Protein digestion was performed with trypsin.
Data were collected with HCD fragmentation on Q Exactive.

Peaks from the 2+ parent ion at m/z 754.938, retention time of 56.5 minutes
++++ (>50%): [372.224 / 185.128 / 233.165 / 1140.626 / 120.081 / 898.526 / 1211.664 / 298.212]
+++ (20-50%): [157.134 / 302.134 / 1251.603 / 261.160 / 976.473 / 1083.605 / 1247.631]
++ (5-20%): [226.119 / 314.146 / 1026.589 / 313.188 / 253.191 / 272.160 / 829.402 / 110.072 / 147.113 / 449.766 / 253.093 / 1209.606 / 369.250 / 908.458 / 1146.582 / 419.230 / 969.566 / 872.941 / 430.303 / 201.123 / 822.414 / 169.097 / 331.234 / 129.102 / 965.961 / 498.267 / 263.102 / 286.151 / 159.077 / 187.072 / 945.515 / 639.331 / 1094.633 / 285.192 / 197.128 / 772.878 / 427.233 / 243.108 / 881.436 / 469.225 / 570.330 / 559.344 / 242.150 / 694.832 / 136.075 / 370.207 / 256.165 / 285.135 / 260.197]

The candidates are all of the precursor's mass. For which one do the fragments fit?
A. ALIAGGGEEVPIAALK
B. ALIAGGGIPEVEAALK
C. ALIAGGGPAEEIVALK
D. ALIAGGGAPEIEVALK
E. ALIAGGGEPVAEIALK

Answer: D
Matching the b and y ions to the spectrum gives 11 for A, 11 for B, 12 for C, 15 for D and 11 for E.

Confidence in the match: very high
Labelled peaks:
185.128: b2+
1140.626: y12+
898.526: y8+
1211.664: y13+
298.212: b3+
157.134: a2+
1083.605: y11+
226.119: int(GAP)
1026.589: y10+
147.113: y1+
449.766: y8++
369.250: b4+
969.566: y9+
430.303: y4+
331.234: y3+
129.102: y1-H2O+
639.331: int(PEIEVA)
243.108: int(AGGG)
559.344: y5+
242.150: int(IAG)
260.197: y2+